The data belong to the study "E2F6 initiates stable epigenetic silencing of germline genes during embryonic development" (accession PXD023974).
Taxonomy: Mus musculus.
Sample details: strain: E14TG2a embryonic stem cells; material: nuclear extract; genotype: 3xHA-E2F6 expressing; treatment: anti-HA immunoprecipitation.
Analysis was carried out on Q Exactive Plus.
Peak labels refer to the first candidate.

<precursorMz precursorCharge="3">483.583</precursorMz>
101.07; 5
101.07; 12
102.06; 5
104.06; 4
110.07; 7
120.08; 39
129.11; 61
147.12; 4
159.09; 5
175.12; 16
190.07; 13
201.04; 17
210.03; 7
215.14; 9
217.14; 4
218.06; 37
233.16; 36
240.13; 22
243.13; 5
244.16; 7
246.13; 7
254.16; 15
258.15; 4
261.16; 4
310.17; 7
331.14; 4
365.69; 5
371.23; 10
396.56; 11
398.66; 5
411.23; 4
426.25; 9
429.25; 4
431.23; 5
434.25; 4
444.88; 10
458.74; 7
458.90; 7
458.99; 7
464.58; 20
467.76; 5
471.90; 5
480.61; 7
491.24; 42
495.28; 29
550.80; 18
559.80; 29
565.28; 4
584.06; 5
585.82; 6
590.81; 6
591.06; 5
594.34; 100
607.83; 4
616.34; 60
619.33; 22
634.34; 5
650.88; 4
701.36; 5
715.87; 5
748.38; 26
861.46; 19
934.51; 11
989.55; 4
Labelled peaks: 491.24 y4, 619.33 y5 +K, 310.17 y5(2+), 748.38 y6 +E, 861.46 y7 +I, 431.23 y7(2+), 989.55 y8 +K, 495.28 y8(2+), 559.80 y9(2+) +E, 616.34 y10(2+) +L, 411.23 y10(3+), 464.58 y11(3+) +C(+57.02), 331.14 b3 +GC(+57.02)L, 701.36 b6 +EKI, 365.69 y6-H2O(2+), 550.80 y9-H2O(2+), 607.83 y10-NH3(2+), 215.14 internal-LE-CO, 240.13 internal-EK-H2O, 243.13 internal-LE, 258.15 internal-EK, 371.23 internal-LEK, 101.07 immonium Q, 102.06 immonium E
Best hit: GC(+57.02)LEKIEKGQMR
Reliability: 99%
Modified residues: carbamidomethylation on C2
Cleavages seen: 8 of 11
Taxon: Mus musculus
Residues whose order the peaks leave open: G9-R12